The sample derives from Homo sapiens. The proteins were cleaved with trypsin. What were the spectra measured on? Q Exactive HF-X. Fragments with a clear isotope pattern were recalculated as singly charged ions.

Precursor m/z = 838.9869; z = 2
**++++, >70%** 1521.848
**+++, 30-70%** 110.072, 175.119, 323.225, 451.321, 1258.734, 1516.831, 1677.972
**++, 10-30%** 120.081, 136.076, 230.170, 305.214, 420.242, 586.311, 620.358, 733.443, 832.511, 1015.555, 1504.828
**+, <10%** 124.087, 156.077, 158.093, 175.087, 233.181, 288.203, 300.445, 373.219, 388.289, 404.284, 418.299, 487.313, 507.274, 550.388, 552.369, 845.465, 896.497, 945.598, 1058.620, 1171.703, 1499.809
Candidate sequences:
1. [+304.2071]-DSLLVIQW[+15.9949]NIR (prob. 70%)
Precursor neutral mass: 1675.959 Da
Annotated peaks: 158.093 [y1-17]; 175.119 [y1]; 288.203 [y2]; 305.214 [intact tag]; 420.242 [b1]; 507.274 [b2]; 586.311 [y4-18]; 620.358 [b3]; 733.443 [b4]; 832.511 [b5]; 845.465 [y6]; 945.598 [b6]